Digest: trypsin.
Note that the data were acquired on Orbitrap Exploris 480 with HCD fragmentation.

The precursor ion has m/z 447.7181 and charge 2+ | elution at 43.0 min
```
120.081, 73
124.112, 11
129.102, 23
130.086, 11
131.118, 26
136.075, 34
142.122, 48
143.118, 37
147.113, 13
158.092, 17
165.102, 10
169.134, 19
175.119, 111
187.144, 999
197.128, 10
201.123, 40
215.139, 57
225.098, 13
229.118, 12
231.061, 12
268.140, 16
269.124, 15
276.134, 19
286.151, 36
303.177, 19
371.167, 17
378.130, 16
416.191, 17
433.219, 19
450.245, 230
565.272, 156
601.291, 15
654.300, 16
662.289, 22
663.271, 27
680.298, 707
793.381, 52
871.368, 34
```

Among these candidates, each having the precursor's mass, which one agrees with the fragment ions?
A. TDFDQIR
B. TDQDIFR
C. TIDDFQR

Option C. Match counts for b and y ions: 2 for A, 2 for B and 7 for C.

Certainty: 99%
Labelled peaks: 175.119 -> y1 | 303.177 -> y2 | 450.245 -> y3 | 565.272 -> y4 | 680.298 -> y5 | 793.381 -> y6 | 215.139 -> b2 | 158.092 -> y1-NH3 | 286.151 -> y2-NH3 | 433.219 -> y3-NH3 | 662.289 -> y5-H2O | 663.271 -> y5-NH3 | 197.128 -> b2-H2O | 187.144 -> a2 | 201.123 -> ID-CO internal | 229.118 -> ID internal | 231.061 -> DD internal | 276.134 -> FQ internal | 378.130 -> DDF internal | 120.081 -> immonium F